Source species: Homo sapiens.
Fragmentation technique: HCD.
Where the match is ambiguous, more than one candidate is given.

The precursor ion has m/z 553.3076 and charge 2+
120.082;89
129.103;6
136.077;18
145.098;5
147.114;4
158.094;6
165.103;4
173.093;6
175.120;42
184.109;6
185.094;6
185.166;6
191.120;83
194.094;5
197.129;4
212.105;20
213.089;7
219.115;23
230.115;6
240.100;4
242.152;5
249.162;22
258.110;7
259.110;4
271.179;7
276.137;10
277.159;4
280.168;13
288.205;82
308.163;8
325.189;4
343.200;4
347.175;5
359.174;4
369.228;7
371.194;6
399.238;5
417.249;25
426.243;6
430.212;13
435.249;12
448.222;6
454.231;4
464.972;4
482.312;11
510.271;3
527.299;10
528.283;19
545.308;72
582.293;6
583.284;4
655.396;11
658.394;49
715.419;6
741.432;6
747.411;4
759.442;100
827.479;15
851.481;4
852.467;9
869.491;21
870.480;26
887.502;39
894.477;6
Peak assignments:
- 759.442: y6
- 120.082: imm. F
- 191.120: a2
- 288.205: y2
- 545.308: y4
- 658.394: y5
- 175.120: y1
- 887.502: y7
- 870.480: y7-NH3
- 417.249: y3
- 219.115: b2
- 869.491: y7-H2O
- 212.105: int(QT-H2O)
- 528.283: y4-NH3
- 430.212: b4-H2O
- 435.249: y7-H2O++
- 276.137: int(FQ)
- 527.299: y4-H2O
- 271.179: y2-NH3
- 258.110: int(QE)
- 741.432: y6-H2O
- 230.115: int(QT)
- 158.094: y1-NH3
- 371.194: int(IQE)
- 448.222: b4
- 399.238: y3-H2O
- 347.175: b3
- 242.152: int(IQ)
- 325.189: int(QTI-H2O)
- 343.200: int(QTI)
- 240.100: int(QE-H2O)
Peptide call: AFQTIQEIR
Match confidence: secure, 99%
Next best: none in contention
Precursor mass error: +7.1 ppm
Explained intensity: 78%
Bond coverage: 7 of 8
From protein: DNA replication ATP-dependent helicase/nuclease DNA2 (DNA2, P51530)
Location: 183-191
Species: Homo sapiens
Neutral mass: 1104.601 Da
Stretches of unproven order: A1-F2